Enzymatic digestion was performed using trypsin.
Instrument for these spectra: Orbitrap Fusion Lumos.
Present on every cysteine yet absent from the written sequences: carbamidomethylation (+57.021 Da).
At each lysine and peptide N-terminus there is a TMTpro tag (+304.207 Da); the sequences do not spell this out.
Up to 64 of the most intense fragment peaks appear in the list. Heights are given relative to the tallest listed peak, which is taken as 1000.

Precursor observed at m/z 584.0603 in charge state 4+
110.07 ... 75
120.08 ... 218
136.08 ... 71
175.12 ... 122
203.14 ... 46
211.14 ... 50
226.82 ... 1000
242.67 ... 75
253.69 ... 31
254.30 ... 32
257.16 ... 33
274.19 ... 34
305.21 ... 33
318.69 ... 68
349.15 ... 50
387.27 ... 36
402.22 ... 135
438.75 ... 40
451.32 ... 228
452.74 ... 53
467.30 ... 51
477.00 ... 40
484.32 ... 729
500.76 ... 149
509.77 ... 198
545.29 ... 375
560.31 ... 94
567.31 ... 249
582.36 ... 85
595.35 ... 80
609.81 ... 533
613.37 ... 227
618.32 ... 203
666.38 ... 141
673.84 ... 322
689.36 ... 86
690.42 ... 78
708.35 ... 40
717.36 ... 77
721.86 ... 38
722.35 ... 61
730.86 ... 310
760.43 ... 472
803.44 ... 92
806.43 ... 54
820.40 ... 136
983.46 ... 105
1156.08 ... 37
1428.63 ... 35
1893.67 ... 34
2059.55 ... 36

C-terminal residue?
It is arginine (R).

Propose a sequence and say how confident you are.
FDVHTNAEQNLFEPIVR
Conf.: 99%

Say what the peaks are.
484.32 (y4), 609.81 (b8++), 760.43 (y6), 545.29 (b7++), 673.84 (b9++), 730.86 (b10++), 567.31 (b2), 613.37 (y5), 120.08 (F immonium), 509.77 (b6++), 500.76 (b6-H2O++), 666.38 (b3), 402.22 (b4++), 175.12 (y1), 803.44 (b4), 595.35 (y5-H2O), 110.07 (H immonium), 242.67 (y4++), 722.35 (b10-NH3++), 452.74 (b5++), 467.30 (y4-NH3), 211.14 (int PI), 721.86 (b10-H2O++), 387.27 (y3), 274.19 (y2), 305.21 (tag ion), 257.16 (y2-NH3)